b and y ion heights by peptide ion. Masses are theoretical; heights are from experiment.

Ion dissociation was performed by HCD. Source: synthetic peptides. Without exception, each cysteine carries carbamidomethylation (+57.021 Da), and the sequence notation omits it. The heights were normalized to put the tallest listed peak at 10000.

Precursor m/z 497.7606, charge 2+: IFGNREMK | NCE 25
> 147.113[3000] y1
> 261.160[2600] b2
> 278.153[4600] y2
> 318.181[200] b3
> 367.684[1600] y6++
> 432.224[200] b4
> 441.219[8901] y7++
> 588.325[400] b5
> 677.340[300] y5
> 717.368[5601] b6
> 734.361[10000] y6
> 848.408[3201] b7
> 881.430[5200] y7

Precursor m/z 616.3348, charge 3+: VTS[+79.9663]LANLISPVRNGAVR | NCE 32
> 175.119[1000] y1
> 201.123[1500] b2
> 368.122[300] b3
> 402.246[300] y4
> 434.759[600] y8++
> 478.275[3101] y9++
> 516.289[200] y5
> 534.817[5000] y10++
> 591.359[2900] y11++
> 648.381[8701] y12++
> 683.899[10000] y13++
> 740.441[2800] y14++
> 823.941[1600] y15++
> 874.464[400] y16++

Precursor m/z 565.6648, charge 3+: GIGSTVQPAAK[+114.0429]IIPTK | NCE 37
> 147.113[1700] y1
> 171.113[4299] b2
> 228.134[2600] b3
> 248.160[1801] y2
> 315.166[200] b4
> 345.213[9702] y3
> 416.214[200] b5
> 458.297[2400] y4
> 526.827[2800] y9++
> 571.381[1100] y5
> 813.519[1000] y6
> 819.483[1200] y15++
> 884.556[1500] y7
> 955.594[1100] y8
> 1052.646[10000] y9
> 1180.705[900] y10
> 1279.773[200] y11

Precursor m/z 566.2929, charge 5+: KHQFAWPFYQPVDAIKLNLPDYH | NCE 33
> 156.077[10000] y1
> 181.101[1200] b4+++
> 266.114[700] y4++
> 266.161[500] b2
> 306.666[200] b5++
> 319.140[5801] y2
> 394.220[400] b3
> 399.706[1700] b6++
> 434.167[600] y3
> 448.232[4199] b7++
> 498.937[1000] y13+++
> 500.267[1400] y8++
> 521.767[4800] b8++
> 531.220[5200] y4
> 556.809[500] y9++
> 592.327[400] y10++
> 603.298[2100] b9++
> 612.325[1400] b5
> 644.304[800] y5
> 649.841[3501] y11++
> 667.327[1600] b10++
> 677.351[200] y17+++
> 699.375[600] y12++
> 739.377[200] y18+++
> 747.901[1600] y13++
> 758.347[1000] y6
> 766.413[300] b19+++
> 798.405[1801] b6
> 871.431[1200] y7
> 895.457[100] b7
> 900.452[300] y22+++
> 999.526[900] y8
> 1042.526[800] b8
> 1112.610[100] y9

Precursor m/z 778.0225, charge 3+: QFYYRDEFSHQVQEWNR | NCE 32
> 175.119[1740] y1
> 276.134[870] b2
> 289.162[435] y2
> 475.241[2391] y3
> 548.768[2827] y8++
> 575.254[217] b8++
> 592.284[435] y9++
> 604.284[2174] y4
> 665.818[217] y10++
> 687.299[3262] b10++
> 730.339[435] y11++
> 732.342[6958] y5
> 751.328[4348] b11++
> 758.362[217] b5
> 800.863[1087] b12++
> 831.411[10000] y6
> 865.903[652] y13++
> 873.389[1087] b6
> 929.413[435] b14++
> 947.435[1087] y14++
> 959.469[6738] y7
> 1002.432[1522] b7
> 1028.967[3044] y15++
> 1096.528[1087] y8
> 1102.501[1087] y16++
> 1149.500[870] b8
> 1183.560[435] y9
> 1236.532[3479] b9
> 1373.591[870] b10

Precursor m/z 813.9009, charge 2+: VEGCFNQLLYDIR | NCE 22
> 175.119[3301] y1
> 229.118[3701] b2
> 286.140[1000] b3
> 288.203[7598] y2
> 403.230[7202] y3
> 446.170[2100] b4
> 566.293[10000] y4
> 591.319[300] y9++
> 593.239[1200] b5
> 671.335[1300] y10++
> 679.377[6299] y5
> 699.845[7300] y11++
> 707.282[1000] b6
> 764.367[2200] y12++
> 792.461[4199] y6
> 835.340[1200] b7
> 920.520[1801] y7
> 948.424[1600] b8
> 1034.563[3000] y8
> 1061.508[1801] b9
> 1181.631[2600] y9
> 1224.572[1200] b10
> 1339.599[1400] b11
> 1341.662[400] y10
> 1398.683[2300] y11
> 1452.683[500] b12